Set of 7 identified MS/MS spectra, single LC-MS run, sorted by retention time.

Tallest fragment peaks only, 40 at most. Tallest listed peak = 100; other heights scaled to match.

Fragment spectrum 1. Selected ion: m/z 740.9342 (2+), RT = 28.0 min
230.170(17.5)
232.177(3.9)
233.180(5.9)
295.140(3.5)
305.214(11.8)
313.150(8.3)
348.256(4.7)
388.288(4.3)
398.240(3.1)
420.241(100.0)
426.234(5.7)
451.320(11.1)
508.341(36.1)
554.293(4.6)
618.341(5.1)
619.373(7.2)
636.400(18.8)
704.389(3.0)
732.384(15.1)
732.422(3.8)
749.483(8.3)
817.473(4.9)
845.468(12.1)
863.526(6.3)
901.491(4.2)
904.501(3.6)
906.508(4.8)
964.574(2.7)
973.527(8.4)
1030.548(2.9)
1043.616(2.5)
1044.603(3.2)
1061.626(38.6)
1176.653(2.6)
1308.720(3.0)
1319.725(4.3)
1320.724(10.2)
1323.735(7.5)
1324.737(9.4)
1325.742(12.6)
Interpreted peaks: 451.320 [y1], 508.341 [y2], 636.400 [y3], 749.483 [y4], 863.526 [y5], 964.574 [y6], 1061.626 [y7], 420.241 [b1], 618.341 [b3], 732.384 [b4], 845.468 [b5], 973.527 [b6], 1030.548 [b7], 619.373 [y3-NH3], 1043.616 [y7-H2O], 1044.603 [y7-NH3], 704.389 [a4], 817.473 [a5], 732.422 [parent-NH3++], 295.140 [PTN-H2O internal], 313.150 [PTN internal], 426.234 [PTNL internal], 554.293 [PTNLQ internal], 305.214 [tag ion]
Likeliest peptide: [TMTpro]-DPTNLQGK[TMTpro], 99%

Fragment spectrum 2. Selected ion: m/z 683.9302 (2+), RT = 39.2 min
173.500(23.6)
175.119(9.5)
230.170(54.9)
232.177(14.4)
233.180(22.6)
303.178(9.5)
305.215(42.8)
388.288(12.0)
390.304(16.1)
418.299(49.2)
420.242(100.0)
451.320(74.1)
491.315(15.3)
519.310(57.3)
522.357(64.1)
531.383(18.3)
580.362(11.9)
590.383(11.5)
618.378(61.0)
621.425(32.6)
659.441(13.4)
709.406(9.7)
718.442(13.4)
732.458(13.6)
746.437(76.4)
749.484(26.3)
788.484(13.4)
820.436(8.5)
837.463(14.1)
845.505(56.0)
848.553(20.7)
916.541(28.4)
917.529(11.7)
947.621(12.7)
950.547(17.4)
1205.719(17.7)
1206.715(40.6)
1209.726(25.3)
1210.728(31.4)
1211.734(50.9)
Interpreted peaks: 451.320 [y1], 522.357 [y2], 621.425 [y3], 749.484 [y4], 848.553 [y5], 947.621 [y6], 420.242 [b1], 519.310 [b2], 618.378 [b3], 746.437 [b4], 845.505 [b5], 916.541 [b6], 732.458 [y4-NH3], 491.315 [a2], 590.383 [a3], 718.442 [a4], 305.215 [tag ion]
Likeliest peptide: [TMTpro]-DVVQVAK[TMTpro], 99%

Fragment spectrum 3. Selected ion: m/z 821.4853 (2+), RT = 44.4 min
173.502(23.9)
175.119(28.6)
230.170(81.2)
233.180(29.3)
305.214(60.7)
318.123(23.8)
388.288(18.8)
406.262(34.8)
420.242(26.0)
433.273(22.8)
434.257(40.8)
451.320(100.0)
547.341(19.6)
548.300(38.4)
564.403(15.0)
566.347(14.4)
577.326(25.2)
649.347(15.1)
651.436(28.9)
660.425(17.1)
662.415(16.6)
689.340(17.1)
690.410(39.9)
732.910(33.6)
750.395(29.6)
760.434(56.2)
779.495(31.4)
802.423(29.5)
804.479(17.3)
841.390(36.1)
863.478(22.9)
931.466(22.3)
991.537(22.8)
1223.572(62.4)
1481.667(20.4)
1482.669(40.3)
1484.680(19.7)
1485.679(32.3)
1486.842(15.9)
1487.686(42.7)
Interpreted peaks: 451.320 [y1], 564.403 [y2], 651.436 [y3], 779.495 [y4], 433.273 [b1], 548.300 [b2], 649.347 [b3], 750.395 [b4], 863.478 [b5], 991.537 [b6], 305.214 [tag ion]
Likeliest peptide: [TMTpro]-QDTTIQSLK[TMTpro], 99%
Likely interfering peptide: [TMTpro]-DYEEIGPSIC[Carbamidomethyl]R [z=2] - 175.119 [y1], 689.340 [y6], 802.423 [y7], 841.390 [b4], 931.466 [y8], 1223.572 [y10]

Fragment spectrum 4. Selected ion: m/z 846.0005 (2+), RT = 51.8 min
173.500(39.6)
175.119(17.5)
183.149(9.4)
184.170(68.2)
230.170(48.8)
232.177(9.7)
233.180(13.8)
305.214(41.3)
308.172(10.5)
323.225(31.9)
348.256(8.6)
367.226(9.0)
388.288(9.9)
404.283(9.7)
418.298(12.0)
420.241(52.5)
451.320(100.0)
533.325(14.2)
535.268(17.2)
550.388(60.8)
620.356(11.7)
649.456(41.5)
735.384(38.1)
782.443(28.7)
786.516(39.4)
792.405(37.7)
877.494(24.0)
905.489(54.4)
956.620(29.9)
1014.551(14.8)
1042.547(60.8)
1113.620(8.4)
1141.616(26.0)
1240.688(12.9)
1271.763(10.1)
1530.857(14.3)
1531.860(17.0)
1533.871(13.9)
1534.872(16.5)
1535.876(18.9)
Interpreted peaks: 451.320 [y1], 550.388 [y2], 649.456 [y3], 786.516 [y4], 956.620 [y6], 1271.763 [y9], 420.241 [b1], 533.325 [b2], 620.356 [b3], 735.384 [b4], 792.405 [b5], 905.489 [b6], 1042.547 [b7], 1141.616 [b8], 1240.688 [b9], 877.494 [a6], 1014.551 [a7], 1113.620 [a8], 308.172 [GIH internal], 305.214 [tag ion]
Likeliest peptide: [TMTpro]-DLSDGIHVVK[TMTpro], 99%

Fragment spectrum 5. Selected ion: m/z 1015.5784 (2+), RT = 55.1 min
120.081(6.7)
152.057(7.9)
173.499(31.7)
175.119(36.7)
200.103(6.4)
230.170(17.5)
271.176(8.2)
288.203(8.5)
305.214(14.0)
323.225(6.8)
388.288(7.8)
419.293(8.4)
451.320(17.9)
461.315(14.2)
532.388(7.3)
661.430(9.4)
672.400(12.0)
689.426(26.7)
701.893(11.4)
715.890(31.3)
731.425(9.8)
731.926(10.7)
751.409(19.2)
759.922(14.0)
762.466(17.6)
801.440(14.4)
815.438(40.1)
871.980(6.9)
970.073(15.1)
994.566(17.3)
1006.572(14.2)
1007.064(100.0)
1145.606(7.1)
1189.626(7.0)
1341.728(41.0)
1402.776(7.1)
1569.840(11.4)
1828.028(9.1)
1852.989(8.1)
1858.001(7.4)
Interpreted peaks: 175.119 [y1], 288.203 [y2], 1145.606 [y10], 1341.728 [y12], 1569.840 [y14], 461.315 [b1], 689.426 [b3], 1189.626 [b8], 715.890 [b10++], 751.409 [b11++], 815.438 [b12++], 871.980 [b13++], 271.176 [y2-NH3], 672.400 [b3-NH3], 532.388 [a2], 661.430 [a3], 1006.572 [parent-H2O++], 1007.064 [parent-NH3++], 200.103 [QA internal], 305.214 [tag ion]
Likeliest peptide: [TMTpro]-RVEPVC[Carbamidomethyl]SGLQAQILR, 99%

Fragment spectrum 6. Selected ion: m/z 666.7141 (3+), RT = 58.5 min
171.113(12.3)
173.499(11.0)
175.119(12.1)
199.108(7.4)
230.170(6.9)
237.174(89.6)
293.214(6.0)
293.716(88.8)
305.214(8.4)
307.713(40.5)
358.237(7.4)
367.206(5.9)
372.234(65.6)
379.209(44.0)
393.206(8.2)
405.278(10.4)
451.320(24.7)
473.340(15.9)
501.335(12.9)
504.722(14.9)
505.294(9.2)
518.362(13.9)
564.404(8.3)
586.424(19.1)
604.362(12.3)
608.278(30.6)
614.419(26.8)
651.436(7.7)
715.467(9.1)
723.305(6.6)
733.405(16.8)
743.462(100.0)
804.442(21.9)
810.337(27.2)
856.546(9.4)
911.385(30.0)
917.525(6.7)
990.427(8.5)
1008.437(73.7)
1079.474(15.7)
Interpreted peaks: 451.320 [y1], 564.404 [y2], 651.436 [y3], 505.294 [b2], 604.362 [b3], 733.405 [b4], 804.442 [b5], 917.525 [b6], 305.214 [tag ion]
Likeliest peptide: [TMTpro]-EAVEAIQNSTSIK[TMTpro], 90%

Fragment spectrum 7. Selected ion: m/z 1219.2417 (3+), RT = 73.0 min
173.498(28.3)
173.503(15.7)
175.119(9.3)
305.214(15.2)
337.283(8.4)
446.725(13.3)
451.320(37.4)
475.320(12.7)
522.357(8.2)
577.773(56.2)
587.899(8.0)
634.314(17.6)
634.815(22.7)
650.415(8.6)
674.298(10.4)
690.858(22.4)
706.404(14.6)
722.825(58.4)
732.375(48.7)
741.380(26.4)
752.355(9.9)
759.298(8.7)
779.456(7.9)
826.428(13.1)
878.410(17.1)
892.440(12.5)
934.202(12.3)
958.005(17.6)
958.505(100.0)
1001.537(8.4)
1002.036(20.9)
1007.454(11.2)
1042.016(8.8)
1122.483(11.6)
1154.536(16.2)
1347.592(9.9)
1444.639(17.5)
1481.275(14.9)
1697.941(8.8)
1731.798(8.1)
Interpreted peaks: 175.119 [y1], 878.410 [y8], 1007.454 [y9], 1122.483 [y10], 1347.592 [y12], 674.298 [y12++], 1444.639 [y13], 722.825 [y13++], 892.440 [b5], 446.725 [b5++], 1154.536 [b7], 577.773 [b7++], 634.314 [b8++], 690.858 [b9++], 741.380 [b10++], 1042.016 [b16++], 732.375 [b10-H2O++], 305.214 [tag ion], 634.815 [b8++ M+1]
Likeliest peptide: [TMTpro]-RDNSDFDLLTVSETANEPPQDEGNSFNSPR, 90%

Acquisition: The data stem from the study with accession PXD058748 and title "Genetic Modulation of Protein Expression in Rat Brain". Species sampled: Rattus norvegicus. Whole brain lysed in urea, Lys-C and trypsin digestion, 11-plex or 16-plex TMT labelling, offline basic reversed-phase fractionation, acidic LC-MS/MS on Orbitrap Fusion. Conditions of this sample: material: whole brain. Digestion protease: trypsin. Spectra from Orbitrap Fusion, fragmentation method HCD.